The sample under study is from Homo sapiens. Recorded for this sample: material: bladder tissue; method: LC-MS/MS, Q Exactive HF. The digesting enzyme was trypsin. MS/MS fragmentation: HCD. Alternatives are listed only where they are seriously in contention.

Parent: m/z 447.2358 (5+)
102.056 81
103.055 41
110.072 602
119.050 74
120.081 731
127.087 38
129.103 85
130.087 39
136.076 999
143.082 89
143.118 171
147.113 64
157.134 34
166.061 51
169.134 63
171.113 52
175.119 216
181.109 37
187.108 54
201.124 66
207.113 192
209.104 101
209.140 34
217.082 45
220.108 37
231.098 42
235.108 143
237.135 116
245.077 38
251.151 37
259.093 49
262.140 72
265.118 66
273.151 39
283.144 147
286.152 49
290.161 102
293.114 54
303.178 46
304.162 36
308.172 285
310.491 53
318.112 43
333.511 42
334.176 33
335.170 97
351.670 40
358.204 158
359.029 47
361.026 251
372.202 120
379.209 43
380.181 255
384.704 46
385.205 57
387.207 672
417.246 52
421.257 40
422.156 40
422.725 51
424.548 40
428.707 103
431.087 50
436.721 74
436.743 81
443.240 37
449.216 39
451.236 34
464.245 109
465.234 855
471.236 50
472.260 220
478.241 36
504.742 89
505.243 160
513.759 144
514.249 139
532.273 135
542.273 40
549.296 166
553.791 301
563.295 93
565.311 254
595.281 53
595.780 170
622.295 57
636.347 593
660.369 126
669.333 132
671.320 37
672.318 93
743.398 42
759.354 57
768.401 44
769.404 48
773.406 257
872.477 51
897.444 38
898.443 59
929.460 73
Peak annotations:
- 175.119: y1 +R
- 303.178: y2 +Q
- 565.311: y4 +VY
- 636.347: y5 +A
- 773.406: y6 +H
- 387.207: y6 2+
- 872.477: y7 +V
- 436.743: y7 2+
- 472.260: y8 2+ +A
- 553.791: y9 2+ +Y
- 171.113: b2 +AV
- 308.172: b3 +H
- 421.257: b4 +L
- 743.398: b7 +QGH
- 372.202: b7 2+
- 436.721: b8 2+ +E
- 929.460: b9 +G
- 465.234: b9 2+
- 310.491: b9 3+
- 513.759: b10 2+ +P
- 563.295: b11 2+ +V
- 286.152: y2-NH3
- 449.216: y3-NH3
- 897.444: y16-NH3 2+
- 290.161: b3-H2O
- 505.243: b10-NH3 2+
- 143.118: a2
- 181.109: internal HA-CO
- 207.113: internal YA-CO
- 209.104: internal HA
- 209.140: internal VH-CO
- 235.108: internal YA
- 237.135: internal VH
- 251.151: internal HL
- 334.176: internal VYA
- 379.209: internal HLQ
- 471.236: internal YAVH
- 102.056: immonium E
- 110.072: immonium H
- 136.076: immonium Y
Peptide: AVHLQGHEGPVYAVHAVYQR selected as M+1 (confidence 90%)
Modifications: none
Molecular formula: C101H151N31O27
Monoisotopic mass: 2230.1396 Da
Matched intensity: 60%
Bond coverage: 15 of 19
Protein: Elongator complex protein 2 (ELP2, Q6IA86)
Residues: 100-119